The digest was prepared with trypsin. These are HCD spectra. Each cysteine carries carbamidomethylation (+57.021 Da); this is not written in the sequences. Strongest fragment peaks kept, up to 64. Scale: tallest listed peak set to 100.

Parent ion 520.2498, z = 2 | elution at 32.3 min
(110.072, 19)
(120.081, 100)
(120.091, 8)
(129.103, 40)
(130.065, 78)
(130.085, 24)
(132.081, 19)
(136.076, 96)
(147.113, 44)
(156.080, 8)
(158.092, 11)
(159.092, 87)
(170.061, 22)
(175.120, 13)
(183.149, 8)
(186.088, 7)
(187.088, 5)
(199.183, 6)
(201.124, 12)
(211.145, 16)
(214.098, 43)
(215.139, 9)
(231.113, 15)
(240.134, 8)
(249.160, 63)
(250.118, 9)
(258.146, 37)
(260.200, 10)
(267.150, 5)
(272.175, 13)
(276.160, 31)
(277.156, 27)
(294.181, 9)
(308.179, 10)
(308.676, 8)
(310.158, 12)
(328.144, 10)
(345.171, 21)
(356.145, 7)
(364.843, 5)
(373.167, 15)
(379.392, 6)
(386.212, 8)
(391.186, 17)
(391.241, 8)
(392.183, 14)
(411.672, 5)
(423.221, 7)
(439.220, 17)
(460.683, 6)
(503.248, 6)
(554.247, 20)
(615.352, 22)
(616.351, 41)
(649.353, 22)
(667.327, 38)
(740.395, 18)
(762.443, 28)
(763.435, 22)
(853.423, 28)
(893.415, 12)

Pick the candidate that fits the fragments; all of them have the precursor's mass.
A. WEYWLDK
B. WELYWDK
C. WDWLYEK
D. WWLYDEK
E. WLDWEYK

Pick D, WWLYDEK.

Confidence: 99%
Labelled peaks:
129.10,y_1-H2O
130.09,y_1-NH3
136.08,imm. Y
147.11,y_1
159.09,imm. W
258.15,y_2-H2O
276.16,y_2
345.17,a_2
373.17,b_2
391.19,y_3
392.18,int LYD
554.25,y_4
667.33,y_5
853.42,y_6